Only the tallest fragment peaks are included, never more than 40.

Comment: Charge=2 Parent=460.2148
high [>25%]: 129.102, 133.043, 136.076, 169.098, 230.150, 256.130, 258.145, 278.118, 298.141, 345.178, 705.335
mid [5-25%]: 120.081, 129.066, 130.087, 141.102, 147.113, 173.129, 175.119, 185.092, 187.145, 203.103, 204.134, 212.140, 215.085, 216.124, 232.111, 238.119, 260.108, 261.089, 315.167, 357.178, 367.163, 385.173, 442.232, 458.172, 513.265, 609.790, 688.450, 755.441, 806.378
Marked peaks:
- y2, 278.118
- b2, 258.145
- b3, 345.178
- b4, 442.232
- b5, 513.265
- y2-H2O, 260.108
- a2, 230.150
- SPA-H2O internal, 238.119
- SPA internal, 256.130
- PAE internal, 298.141
- SPAE internal, 385.173
- PAEC(cam) internal, 458.172
- immonium C(cam), 133.043
Rank 1: (cam)-SLSPAEC(cam)V
Certainty: moderate, 75%
Measured neutral mass: 918.415 Da

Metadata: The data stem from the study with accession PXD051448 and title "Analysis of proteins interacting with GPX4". Source species: Homo sapiens. Cells lysed in NP40 buffer with protease/phosphatase inhibitors; 250 µg lysate incubated with anti-Flag magnetic beads, washed, bound proteins resolved by SDS-PAGE; LC-MS/MS on LTQ Orbitrap. Sample conditions: strain: HEK293T; material: cell lysate; genotype: overexpression of Flag-GPX4; extract: anti-Flag immunoprecipitation. Enzyme: trypsin. Instrument: LTQ Orbitrap, HCD.